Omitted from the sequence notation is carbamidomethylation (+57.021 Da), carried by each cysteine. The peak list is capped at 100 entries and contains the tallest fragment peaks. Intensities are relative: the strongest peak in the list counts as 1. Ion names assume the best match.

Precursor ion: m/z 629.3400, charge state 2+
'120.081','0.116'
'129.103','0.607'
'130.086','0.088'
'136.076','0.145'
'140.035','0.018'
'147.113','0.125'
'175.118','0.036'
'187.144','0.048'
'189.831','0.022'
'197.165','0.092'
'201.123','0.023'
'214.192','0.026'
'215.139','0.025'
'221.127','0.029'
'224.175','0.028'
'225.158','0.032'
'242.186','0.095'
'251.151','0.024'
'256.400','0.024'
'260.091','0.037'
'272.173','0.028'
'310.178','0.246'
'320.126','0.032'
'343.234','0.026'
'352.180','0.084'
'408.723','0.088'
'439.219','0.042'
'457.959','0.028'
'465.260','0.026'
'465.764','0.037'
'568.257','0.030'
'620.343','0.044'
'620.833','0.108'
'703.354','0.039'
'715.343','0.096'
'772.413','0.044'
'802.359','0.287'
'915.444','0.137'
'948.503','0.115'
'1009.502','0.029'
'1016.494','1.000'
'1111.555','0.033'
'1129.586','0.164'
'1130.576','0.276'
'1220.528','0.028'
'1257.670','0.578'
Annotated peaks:
147.11	y1 +K
310.18	y2 +Y
439.22	y3 +E
568.26	y4 +E
715.34	y5 +F
802.36	y6 +S
915.44	y7 +L
1016.49	y8 +T
1129.59	y9 +L
242.19	b2 +KL
343.23	b3 +T
948.50	b8
1111.56	b9 +Y
129.10	y1-H2O
130.09	y1-NH3
224.18	b2-H2O
225.16	b2-NH3
214.19	a2
620.34	precursor-H2O^2+
620.83	precursor-NH3^2+
1257.67	precursor
187.14	LT-CO internal
201.12	LS internal
215.14	LT internal
120.08	imm(F)
136.08	imm(Y)
First choice: KLTLSFEEYK
Match confidence: almost certain, 99%
PTMs: none
Calculated monoisotopic mass: 1256.6653 Da
Precursor error: +0.2 ppm
Intensity explained: 81%
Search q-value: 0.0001
Observed mass: 1256.665 Da
Stretches of unproven order: none

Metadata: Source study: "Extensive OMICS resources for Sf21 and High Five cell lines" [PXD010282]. The study's record names Spodoptera frugiperda and Trichoplusia ni. Recorded for this sample: strain: High Five; material: cells; extract: tryptic peptides, high pH reversed-phase prefractionated; method: MaxQuant Andromeda peak list, HCD FTMS. Protein cleavage by trypsin. Where isotope peaks gave a fragment's charge, it was converted to its singly charged m/z.